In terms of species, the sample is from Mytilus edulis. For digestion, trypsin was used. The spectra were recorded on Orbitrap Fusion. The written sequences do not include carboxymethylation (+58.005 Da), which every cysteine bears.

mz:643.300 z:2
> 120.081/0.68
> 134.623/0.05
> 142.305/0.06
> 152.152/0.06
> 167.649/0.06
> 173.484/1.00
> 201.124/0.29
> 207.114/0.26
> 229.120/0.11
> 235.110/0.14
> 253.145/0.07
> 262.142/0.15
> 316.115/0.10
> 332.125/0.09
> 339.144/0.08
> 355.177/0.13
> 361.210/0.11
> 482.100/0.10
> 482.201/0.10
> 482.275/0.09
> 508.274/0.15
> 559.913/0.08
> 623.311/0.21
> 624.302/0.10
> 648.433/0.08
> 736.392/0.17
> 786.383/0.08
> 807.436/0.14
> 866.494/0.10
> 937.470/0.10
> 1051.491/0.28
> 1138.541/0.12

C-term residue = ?
Residue: lysine (K).

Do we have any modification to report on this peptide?
Modifications to report: none.

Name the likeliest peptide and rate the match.
FSDEAIDFVDK
Confidence: almost certain
Also possible: nothing close

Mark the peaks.
262.142 = y2 +DK, 361.210 = y3 +V, 508.274 = y4 +F, 623.311 = y5 +D, 736.392 = y6 +I, 807.436 = y7 +A, 1051.491 = y9 +DE, 1138.541 = y10 +S, 235.110 = b2 +FS, 332.125 = b3-H2O, 207.114 = a2, 201.124 = int ID-CO, 229.120 = int ID, 316.115 = int DEA, 120.081 = imm. F

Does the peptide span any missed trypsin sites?
Missed sites: 0.